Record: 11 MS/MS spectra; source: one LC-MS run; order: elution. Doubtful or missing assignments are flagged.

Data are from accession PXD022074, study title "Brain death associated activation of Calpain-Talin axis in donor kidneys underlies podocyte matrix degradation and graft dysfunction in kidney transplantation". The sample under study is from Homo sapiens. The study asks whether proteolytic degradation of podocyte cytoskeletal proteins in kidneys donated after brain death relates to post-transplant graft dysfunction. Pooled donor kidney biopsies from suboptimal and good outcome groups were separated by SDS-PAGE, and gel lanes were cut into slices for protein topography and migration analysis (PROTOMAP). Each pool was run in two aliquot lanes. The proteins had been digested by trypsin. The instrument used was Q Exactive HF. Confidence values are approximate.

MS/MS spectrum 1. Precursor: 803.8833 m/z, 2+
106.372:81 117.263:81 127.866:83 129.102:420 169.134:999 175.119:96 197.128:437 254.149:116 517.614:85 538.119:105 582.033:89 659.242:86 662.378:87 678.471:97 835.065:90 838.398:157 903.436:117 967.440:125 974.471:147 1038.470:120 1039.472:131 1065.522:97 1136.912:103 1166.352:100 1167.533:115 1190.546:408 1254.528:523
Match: GVPVSEAEC[Propionamide]TAM[Oxidation]GLR (confidence 0.70)
Measured neutral mass: 1605.752 Da
Peak annotations: {"129.10": "a2", "175.12": "y1", "254.15": "b3", "838.40": "y7", "903.44": "y8-CH4SO", "967.44": "y8", "974.47": "y9-CH4SO", "1038.47": "y9", "1039.47": "y9 isotope", "1167.53": "y10", "1190.55": "y11-CH4SO", "1254.53": "y11"}

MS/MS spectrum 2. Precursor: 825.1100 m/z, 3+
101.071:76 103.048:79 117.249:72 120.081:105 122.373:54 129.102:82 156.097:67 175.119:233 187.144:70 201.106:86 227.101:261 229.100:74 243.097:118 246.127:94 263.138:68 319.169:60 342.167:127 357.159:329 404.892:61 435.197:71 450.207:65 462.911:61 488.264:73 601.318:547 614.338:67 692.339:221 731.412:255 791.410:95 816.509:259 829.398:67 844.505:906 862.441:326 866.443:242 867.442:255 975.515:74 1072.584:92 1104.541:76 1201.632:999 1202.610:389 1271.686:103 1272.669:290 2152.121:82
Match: RFVGLGTLPMQAPELAVKEMER via the M+1 peak (confidence 0.99)
Mods: none | Formula: C109H182N30O31S2 | Calculated mass: 2471.3029 Da | Protein: 2-amino-3-carboxymuconate-6-semialdehyde decarboxylase (ACMSD, Q8TDX5) | Protein positions: 110-131 | Measured neutral mass: 2472.308 Da (M+1 peak) | Stretches of unproven order: R1-T7, P9-M10, P13-E14, K18-E19, M20-E21
Peak annotations: {"101.07": "immonium Q", "120.08": "immonium F", "175.12": "y1", "201.11": "PM-CO internal", "227.10": "PE internal", "229.10": "PM internal", "357.16": "PMQ internal", "435.20": "y3", "488.26": "y8²⁺", "601.32": "y10²⁺", "692.34": "y5", "731.41": "b7", "791.41": "y6", "816.51": "a8", "844.51": "b8", "862.44": "y7", "975.52": "y8", "1072.58": "b10", "1201.63": "y10", "1271.69": "b12", "1272.67": "y11", "2152.12": "b20-NH3"}

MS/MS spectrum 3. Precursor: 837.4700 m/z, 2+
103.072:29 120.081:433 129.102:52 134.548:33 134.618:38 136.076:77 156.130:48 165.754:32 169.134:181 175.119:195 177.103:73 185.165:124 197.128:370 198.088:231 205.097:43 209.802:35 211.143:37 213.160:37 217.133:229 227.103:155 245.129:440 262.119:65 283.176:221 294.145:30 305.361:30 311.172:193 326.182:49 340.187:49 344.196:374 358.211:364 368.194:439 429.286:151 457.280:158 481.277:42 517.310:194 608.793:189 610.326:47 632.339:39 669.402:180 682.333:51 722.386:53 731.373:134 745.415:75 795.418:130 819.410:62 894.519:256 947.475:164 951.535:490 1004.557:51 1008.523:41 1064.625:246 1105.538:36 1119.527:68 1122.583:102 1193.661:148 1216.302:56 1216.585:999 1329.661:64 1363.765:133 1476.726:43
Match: [Delta:H(2)C(2)]-NGLGLELGPQPQGVLR (confidence 0.85)
Mods: an acetaldehyde adduct on the N-terminus | Calculated mass: 1672.9261 Da | Protein: N-acyl-aromatic-L-amino acid amidohydrolase (carboxylate-forming) (ACY3, Q96HD9) | Protein positions: 173-188 | Measured neutral mass: 1672.925 Da | Stretches of unproven order: N1-G2, P9-Q10, P11-L15
Peak annotations: {"175.12": "y1", "198.09": "b2", "283.18": "a3", "294.15": "b3-NH3", "311.17": "b3", "368.19": "b4", "481.28": "b5", "610.33": "b6", "669.40": "y6", "894.52": "y8", "951.54": "y9", "1064.63": "y10", "1193.66": "y11", "1363.77": "y13"}

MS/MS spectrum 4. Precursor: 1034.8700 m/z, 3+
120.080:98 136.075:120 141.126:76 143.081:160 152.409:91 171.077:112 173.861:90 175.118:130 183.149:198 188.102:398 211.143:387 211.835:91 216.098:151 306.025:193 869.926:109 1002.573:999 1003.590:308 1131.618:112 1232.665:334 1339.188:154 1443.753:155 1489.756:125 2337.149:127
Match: NTPLYFADKLHQALQETEPNYQVLIR via the M+1 peak (confidence 0.40); else NTPLYFADKLHQ[Deamidated]ALQETEPNYQVLIR (confidence 0.15)
Measured neutral mass: 3101.588 Da (M+1 peak)
Peak annotations for the first candidate: {"120.08": "immonium F", "136.08": "immonium Y", "175.12": "y1", "183.15": "PL-CO internal", "188.10": "a2", "211.14": "PL internal", "216.10": "b2", "1002.57": "y8", "1131.62": "y9", "1232.67": "y10", "1443.75": "y24²⁺", "1489.76": "y12"}

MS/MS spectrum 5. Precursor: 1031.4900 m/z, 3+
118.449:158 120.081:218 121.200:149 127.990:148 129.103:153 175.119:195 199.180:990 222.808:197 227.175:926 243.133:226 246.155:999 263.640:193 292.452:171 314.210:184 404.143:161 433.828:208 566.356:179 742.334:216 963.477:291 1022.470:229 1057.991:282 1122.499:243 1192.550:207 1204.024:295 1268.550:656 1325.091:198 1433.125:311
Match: LLSELEYEAWMEEFKN[Deamidated]DMLTEKDAR via the M+1 peak (confidence 0.90)
Mods: deamidation on N16 | Formula: C136H207N31O47S2 | Calculated mass: 3090.4202 Da | Protein: Metalloendopeptidase OMA1, mitochondrial (OMA1, Q96E52) | Protein positions: 235-259 | Measured neutral mass: 3091.448 Da (M+1 peak) | Stretches of unproven order: W10-D17, M18-D23
Peak annotations: {"120.08": "immonium F", "175.12": "y1", "199.18": "a2", "227.18": "b2", "243.13": "EL internal", "246.16": "y2", "314.21": "b3", "963.48": "y8", "1022.47": "y16²⁺", "1057.99": "y17²⁺", "1122.50": "y18²⁺", "1204.02": "y19²⁺", "1268.55": "y20²⁺", "1325.09": "y21²⁺", "1433.13": "y23²⁺"}

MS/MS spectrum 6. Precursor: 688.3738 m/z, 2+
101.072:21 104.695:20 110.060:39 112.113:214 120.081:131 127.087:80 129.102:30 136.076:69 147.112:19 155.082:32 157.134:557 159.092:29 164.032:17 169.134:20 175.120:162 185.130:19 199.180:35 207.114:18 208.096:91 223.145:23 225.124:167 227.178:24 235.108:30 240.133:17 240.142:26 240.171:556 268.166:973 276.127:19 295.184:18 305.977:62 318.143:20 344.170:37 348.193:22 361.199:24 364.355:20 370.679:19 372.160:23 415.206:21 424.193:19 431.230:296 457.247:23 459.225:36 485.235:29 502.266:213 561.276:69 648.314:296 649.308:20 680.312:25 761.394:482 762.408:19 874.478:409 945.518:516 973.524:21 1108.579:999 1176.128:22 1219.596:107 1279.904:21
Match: [Delta:H(2)C(2)]-LQYAIISEAWR (confidence 0.85)
Mods: an acetaldehyde adduct on the N-terminus | Calculated mass: 1374.7296 Da | Protein: Lambda-crystallin homolog (CRYL1, Q9Y2S2) | Protein positions: 198-208 | Measured neutral mass: 1374.733 Da | Stretches of unproven order: L1-Q2, E8-A9
Peak annotations: {"101.07": "immonium Q", "112.11": "a1", "136.08": "immonium Y", "157.13": "AI-CO internal", "159.09": "immonium W", "175.12": "y1", "185.13": "AI internal", "199.18": "II-CO internal", "207.11": "YA-CO internal", "227.18": "II internal", "235.11": "YA internal", "240.17": "a2", "268.17": "b2", "344.17": "y2-NH3", "348.19": "YAI internal", "361.20": "y2", "415.21": "y3-NH3", "431.23": "b3", "485.24": "b4-NH3", "502.27": "b4", "561.28": "y4", "648.31": "y5", "761.39": "y6", "874.48": "y7", "945.52": "y8", "1108.58": "y9"}

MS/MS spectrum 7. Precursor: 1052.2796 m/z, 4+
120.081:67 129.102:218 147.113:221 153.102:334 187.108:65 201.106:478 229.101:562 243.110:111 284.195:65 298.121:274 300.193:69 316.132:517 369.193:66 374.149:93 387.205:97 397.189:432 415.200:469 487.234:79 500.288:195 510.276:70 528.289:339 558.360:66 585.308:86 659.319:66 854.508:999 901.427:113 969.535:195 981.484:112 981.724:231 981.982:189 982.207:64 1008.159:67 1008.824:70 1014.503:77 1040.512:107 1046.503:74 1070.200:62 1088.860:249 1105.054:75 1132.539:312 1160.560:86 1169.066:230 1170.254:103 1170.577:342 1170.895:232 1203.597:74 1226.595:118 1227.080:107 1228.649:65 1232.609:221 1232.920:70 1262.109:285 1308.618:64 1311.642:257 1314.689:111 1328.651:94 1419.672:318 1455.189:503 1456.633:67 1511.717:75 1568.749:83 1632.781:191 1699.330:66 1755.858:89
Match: LGIPMSVLMGANIASEVADEKFC[Carbamidomethyl]E[Methyl]TTIGC[Carbamidomethyl]KDPAQGQLLK (confidence 0.65); else LGIPMSVLMGANIASEVADE[Methyl]KFC[Carbamidomethyl]ETTIGC[Carbamidomethyl]KDPAQGQLLK (confidence 0.10)
Measured neutral mass: 4205.089 Da
Peak annotations for the first candidate: {"120.08": "immonium F", "129.10": "y1-H2O", "147.11": "y1", "153.10": "b2-H2O", "187.11": "SV internal", "201.11": "PM-CO internal", "229.10": "PM internal", "243.11": "GAN internal", "284.20": "b3", "298.12": "PMS-H2O internal", "316.13": "PMS internal", "374.15": "MGAN internal", "415.20": "PMSV internal", "510.28": "y14³⁺", "558.36": "y5", "659.32": "PMSVLM internal", "854.51": "y8", "969.54": "y9", "1008.16": "y27³⁺", "1040.51": "y18²⁺", "1088.86": "y30³⁺", "1132.54": "y31³⁺", "1160.56": "y20-NH3²⁺", "1169.07": "y20²⁺", "1170.25": "y32³⁺", "1226.60": "y21²⁺", "1262.11": "y22²⁺", "1311.64": "y23²⁺", "1314.69": "y12", "1419.67": "y25²⁺", "1455.19": "y26²⁺", "1511.72": "y27²⁺", "1568.75": "y28²⁺", "1632.78": "y30²⁺", "1755.86": "y16-NH3"}

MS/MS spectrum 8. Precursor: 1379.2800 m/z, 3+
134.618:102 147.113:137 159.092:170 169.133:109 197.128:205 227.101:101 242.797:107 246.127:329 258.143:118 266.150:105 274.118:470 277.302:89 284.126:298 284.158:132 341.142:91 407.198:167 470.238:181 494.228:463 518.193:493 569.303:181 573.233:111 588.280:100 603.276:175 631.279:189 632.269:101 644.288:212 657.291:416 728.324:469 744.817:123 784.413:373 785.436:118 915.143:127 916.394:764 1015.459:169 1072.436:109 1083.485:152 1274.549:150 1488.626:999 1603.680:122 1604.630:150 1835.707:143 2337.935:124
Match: C[Carbamidomethyl]IEDLPAAC[Carbamidomethyl]M[Oxidation]LGPEGVPVSWVTMDPSC[Carbamidomethyl]EVGMAYSMEK via the M+3 peak (confidence 0.30); else C[Carbamidomethyl]IEDLPAAC[Carbamidomethyl]MLGPEGVPVSW[Oxidation]VTMDPSC[Carbamidomethyl]EVGMAYSMEK via the M+3 peak (confidence 0.25); else C[Carbamidomethyl]IEDLPAAC[Carbamidomethyl]MLGPEGVPVSWVTM[Oxidation]DPSC[Carbamidomethyl]EVGMAYSMEK via the M+3 peak (confidence 0.25)
Protein: Glycine N-acyltransferase-like protein 1 (GLYATL1, Q969I3) | Protein positions: 201-237 | Measured neutral mass: 4134.818 Da (M+3 peak)
Peak annotations for the first candidate: {"147.11": "y1", "159.09": "immonium W", "169.13": "VP-CO internal", "197.13": "VP internal", "227.10": "PE internal", "246.13": "a2", "258.14": "y2-H2O", "274.12": "b2", "284.13": "GPE internal", "407.20": "y3", "470.24": "PVSW internal", "494.23": "y4", "518.19": "b4", "573.23": "PSC[Carbamidomethyl]EV internal", "631.28": "b5", "657.29": "y5", "728.32": "b6", "744.82": "y13²⁺", "916.39": "y8", "1015.46": "y9", "1488.63": "y13", "1835.71": "y16"}

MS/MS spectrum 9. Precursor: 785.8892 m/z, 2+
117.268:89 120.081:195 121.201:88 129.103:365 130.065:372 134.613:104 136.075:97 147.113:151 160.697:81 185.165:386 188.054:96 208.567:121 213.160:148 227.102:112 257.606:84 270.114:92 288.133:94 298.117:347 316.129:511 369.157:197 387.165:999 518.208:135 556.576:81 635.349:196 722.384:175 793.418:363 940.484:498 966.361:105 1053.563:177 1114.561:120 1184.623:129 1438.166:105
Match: [Acetyl]-SWAMLFASGGFQVK (confidence 0.85)
Mods: acetylation on the N-terminus | Formula: C74H107N17O19S | Calculated mass: 1569.7650 Da | Protein: Lambda-crystallin homolog (CRYL1, Q9Y2S2) | Protein positions: 20-33 | Measured neutral mass: 1569.764 Da | Stretches of unproven order: S1-W2, G9-V13
Peak annotations: {"120.08": "immonium F", "129.10": "y1-H2O", "147.11": "y1", "288.13": "a2", "298.12": "b2-H2O", "316.13": "b2", "369.16": "b3-H2O", "387.17": "b3", "518.21": "b4", "635.35": "y6", "722.38": "y7", "793.42": "y8", "940.48": "y9", "1053.56": "y10", "1184.62": "y11"}

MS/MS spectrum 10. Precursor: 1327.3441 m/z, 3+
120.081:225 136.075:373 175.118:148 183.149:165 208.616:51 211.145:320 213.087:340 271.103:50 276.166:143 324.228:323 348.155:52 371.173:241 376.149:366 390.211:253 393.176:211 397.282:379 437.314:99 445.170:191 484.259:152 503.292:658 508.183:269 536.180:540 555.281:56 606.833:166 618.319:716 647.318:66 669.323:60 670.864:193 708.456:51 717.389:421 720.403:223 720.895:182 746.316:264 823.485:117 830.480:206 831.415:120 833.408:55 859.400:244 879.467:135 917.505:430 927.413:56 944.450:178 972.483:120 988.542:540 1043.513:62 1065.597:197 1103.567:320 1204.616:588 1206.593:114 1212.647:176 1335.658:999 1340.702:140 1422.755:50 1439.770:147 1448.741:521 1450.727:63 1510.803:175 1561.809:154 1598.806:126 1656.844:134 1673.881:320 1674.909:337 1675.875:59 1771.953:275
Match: [Acetyl]-KLLPTLDQNFQVAYPDYC[Carbamidomethyl]PLLIMTDASLVDLNTR (confidence 0.80)
Measured neutral mass: 3979.010 Da
Peak annotations: {"120.08": "immonium F", "136.08": "immonium Y", "175.12": "y1", "183.15": "LP-CO internal", "211.15": "LP internal", "213.09": "PD internal", "276.17": "y2", "324.23": "LLP internal", "371.17": "C[Carbamidomethyl]PL internal", "376.15": "YPD internal", "390.21": "y3", "397.28": "b3", "437.31": "PLLI internal", "484.26": "C[Carbamidomethyl]PLL internal", "503.29": "y4", "536.18": "PDYC[Carbamidomethyl] internal", "606.83": "b10²⁺", "618.32": "y5", "669.32": "PTLDQN internal", "670.86": "b11²⁺", "708.46": "b6", "717.39": "y6", "720.40": "b12²⁺", "746.32": "PDYC[Carbamidomethyl]PL internal", "823.49": "b7", "830.48": "y7", "917.51": "y8", "988.54": "y9", "1065.60": "b9", "1103.57": "y10", "1204.62": "y11", "1212.65": "b10", "1335.66": "y12", "1340.70": "b11", "1422.76": "b12-NH3", "1439.77": "b12", "1448.74": "y13", "1510.80": "b13", "1561.81": "y14", "1656.84": "b14-NH3", "1673.88": "b14", "1674.91": "y15", "1771.95": "y16"}

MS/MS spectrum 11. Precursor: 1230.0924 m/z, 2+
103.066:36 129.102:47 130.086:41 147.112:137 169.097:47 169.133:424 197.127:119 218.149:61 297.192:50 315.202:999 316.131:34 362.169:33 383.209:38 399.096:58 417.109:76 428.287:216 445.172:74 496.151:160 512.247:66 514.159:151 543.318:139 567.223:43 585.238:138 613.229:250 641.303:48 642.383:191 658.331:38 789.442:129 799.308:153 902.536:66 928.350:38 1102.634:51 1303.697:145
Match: C[Pyro-carbamidomethyl]GESPVWEEVSNSLLFVDIPAK (confidence 0.70)
Measured neutral mass: 2458.170 Da
Peak annotations: {"129.10": "y1-H2O", "130.09": "y1-NH3", "147.11": "y1", "169.10": "PA internal", "169.13": "PV-CO internal", "197.13": "PV internal", "218.15": "y2", "297.19": "y3-H2O", "315.20": "y3", "316.13": "WE internal", "362.17": "FVD internal", "383.21": "PVW internal", "399.10": "b4-H2O", "417.11": "b4", "428.29": "y4", "445.17": "WEE internal", "496.15": "b5-H2O", "512.25": "PVWE internal", "514.16": "b5", "543.32": "y5", "585.24": "a6", "613.23": "b6", "642.38": "y6", "789.44": "y7", "799.31": "b7", "902.54": "y8", "928.35": "b8", "1102.63": "y10"}